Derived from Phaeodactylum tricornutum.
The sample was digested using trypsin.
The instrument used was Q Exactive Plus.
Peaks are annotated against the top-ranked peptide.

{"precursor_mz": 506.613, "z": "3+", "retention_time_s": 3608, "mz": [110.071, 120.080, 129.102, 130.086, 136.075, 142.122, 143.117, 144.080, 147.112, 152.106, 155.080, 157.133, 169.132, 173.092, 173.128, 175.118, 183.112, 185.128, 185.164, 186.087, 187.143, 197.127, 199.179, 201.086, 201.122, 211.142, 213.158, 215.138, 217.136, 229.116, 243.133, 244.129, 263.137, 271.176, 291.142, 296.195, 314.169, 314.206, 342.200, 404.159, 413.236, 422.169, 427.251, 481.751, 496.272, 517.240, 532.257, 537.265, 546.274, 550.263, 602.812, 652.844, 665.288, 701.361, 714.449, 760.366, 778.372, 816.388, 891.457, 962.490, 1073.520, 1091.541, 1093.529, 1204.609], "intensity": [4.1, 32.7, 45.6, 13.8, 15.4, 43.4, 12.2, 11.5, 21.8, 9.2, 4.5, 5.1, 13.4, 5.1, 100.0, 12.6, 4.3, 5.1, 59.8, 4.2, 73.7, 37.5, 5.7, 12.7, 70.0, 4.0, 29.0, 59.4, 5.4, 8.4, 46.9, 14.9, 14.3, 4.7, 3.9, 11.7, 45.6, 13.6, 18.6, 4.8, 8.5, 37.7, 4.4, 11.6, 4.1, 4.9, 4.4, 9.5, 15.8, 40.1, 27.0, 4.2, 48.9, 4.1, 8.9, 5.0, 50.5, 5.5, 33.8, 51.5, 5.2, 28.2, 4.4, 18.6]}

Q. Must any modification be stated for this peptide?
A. Yes - carbamidomethylation on C11.

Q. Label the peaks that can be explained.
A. y1 147.112; y3 422.169; y4 550.263; y5 665.288; y6 778.372; y7 891.457; y8 962.490; y8++ 481.751; y9 1091.541; y9++ 546.274; y10 1204.609; y10++ 602.812; b2 215.138; b3 314.206; y1-H2O 129.102; y1-NH3 130.086; y2-H2O 244.129; y3-H2O 404.159; y4-H2O 532.257; y6-H2O 760.366; y9-H2O 1073.520; y9-H2O++ 537.265; b2-H2O 197.127; b3-H2O 296.195; a2 187.143; internal-AL-CO 157.133; internal-EA-CO 173.092; internal-TV-CO 173.128; internal-TV-H2O 183.112; internal-AL 185.128; internal-VL-CO 185.164; internal-EA 201.086; internal-TV 201.122; internal-VL 213.158; internal-LD 229.116; internal-LE 243.133; internal-LEA 314.169; internal-VLE 342.200; internal-VLEA 413.236; internal-LEAL 427.251; internal-LDKC[Carbamidomethyl] 517.240

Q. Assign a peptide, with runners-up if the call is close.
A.
1) ITVLEALLDKC[Carbamidomethyl]DK [99%]

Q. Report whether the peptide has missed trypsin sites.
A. Yes; the enzyme missed 1, after K10.

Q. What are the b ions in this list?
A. b2 and b3.

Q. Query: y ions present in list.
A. y1, y3, y4, y5, y6, y7, y8, y9 and y10.

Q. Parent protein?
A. Phosphoglycerate kinase (PGK1, Q9M7P7), residues 246 to 258.